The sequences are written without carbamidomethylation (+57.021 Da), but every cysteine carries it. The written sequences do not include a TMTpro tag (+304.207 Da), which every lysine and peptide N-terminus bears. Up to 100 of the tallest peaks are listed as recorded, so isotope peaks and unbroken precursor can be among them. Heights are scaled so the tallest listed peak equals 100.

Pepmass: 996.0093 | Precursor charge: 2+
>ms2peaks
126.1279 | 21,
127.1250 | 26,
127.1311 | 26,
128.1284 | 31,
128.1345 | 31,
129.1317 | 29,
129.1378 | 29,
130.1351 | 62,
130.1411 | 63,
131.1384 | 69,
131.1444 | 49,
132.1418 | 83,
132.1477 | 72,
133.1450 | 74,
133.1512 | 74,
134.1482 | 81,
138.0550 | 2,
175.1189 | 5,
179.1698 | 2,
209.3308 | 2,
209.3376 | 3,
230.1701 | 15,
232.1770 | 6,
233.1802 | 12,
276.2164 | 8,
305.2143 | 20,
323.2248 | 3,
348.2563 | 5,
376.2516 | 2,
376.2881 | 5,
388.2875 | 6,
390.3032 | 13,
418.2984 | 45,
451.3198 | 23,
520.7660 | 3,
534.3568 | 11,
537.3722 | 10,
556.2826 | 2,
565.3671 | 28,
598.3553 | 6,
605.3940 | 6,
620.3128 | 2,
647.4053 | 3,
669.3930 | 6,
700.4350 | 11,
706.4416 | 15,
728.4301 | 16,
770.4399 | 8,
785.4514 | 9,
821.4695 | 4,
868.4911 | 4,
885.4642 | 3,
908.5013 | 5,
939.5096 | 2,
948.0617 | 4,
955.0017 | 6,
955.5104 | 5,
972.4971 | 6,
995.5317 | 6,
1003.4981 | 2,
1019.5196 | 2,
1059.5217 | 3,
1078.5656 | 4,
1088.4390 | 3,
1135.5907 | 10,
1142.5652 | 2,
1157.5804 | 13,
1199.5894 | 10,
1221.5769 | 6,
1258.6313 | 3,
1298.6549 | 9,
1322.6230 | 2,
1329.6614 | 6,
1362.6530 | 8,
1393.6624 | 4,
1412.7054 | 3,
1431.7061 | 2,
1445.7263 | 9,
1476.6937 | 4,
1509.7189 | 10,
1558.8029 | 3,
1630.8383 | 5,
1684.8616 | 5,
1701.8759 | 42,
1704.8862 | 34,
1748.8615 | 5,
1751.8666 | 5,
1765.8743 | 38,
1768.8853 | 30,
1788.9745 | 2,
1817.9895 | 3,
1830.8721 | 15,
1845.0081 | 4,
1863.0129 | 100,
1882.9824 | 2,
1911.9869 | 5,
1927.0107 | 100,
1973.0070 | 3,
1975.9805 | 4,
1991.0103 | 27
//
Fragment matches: 126.1279 -> tag reporter, 127.1250 -> tag reporter, 127.1311 -> tag reporter, 128.1284 -> tag reporter, 128.1345 -> tag reporter, 129.1317 -> tag reporter, 129.1378 -> tag reporter, 130.1351 -> tag reporter, 130.1411 -> tag reporter, 131.1384 -> tag reporter, 131.1444 -> tag reporter, 132.1418 -> tag reporter, 132.1477 -> tag reporter, 133.1450 -> tag reporter, 133.1512 -> tag reporter, 134.1482 -> tag reporter, 305.2143 -> tag ion, 390.3032 -> a(1), 418.2984 -> b(1), 451.3198 -> y(1), 534.3568 -> y(2)-CH4SO, 537.3722 -> a(2), 565.3671 -> b(2), 598.3553 -> y(2), 605.3940 -> y(3)-CH4SO, 669.3930 -> y(3), 700.4350 -> a(3), 706.4416 -> y(4)-CH4SO, 728.4301 -> b(3), 770.4399 -> y(4), 785.4514 -> b(4), 821.4695 -> y(5)-CH4SO, 868.4911 -> b(5)-CH4SO, 885.4642 -> y(5), 908.5013 -> y(6)-CH4SO, 972.4971 -> y(6), 995.5317 -> y(7)-CH4SO, 1019.5196 -> b(6), 1059.5217 -> y(7), 1142.5652 -> y(8)-CH4SO, 1157.5804 -> b(8)-CH4SO, 1199.5894 -> y(9)-CH4SO, 1221.5769 -> b(8), 1258.6313 -> b(9)-CH4SO, 1322.6230 -> b(9), 1329.6614 -> b(10)-CH4SO, 1362.6530 -> y(10)-CH4SO, 1393.6624 -> b(10), 1476.6937 -> b(11)-CH4SO, 1509.7189 -> y(11)-CH4SO, 1991.0103 -> prec
Best hit: LFYGM(+15.99)SSDTAM(+15.99)K (near certain)
Modifications: oxidation on M5 and oxidation on M11
Molecular formula: C75[13C]14H141N15[15N]4O27S2
Calculated monoisotopic mass: 1990.0037 Da
Error: +0.2 ppm
Cleavages seen: 11 of 11
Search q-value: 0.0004

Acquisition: The sample was sourced from Python bivittatus. Conditions of this sample: material: heart ventricle tissue; mixed: pooled feeding timepoints (TMT multiplex). Proteolytic enzyme: trypsin. The mass spectrometer was Q Exactive HF-X. The peak lists were processed by MaxQuant, which moves fragments of known charge to their 1+ m/z.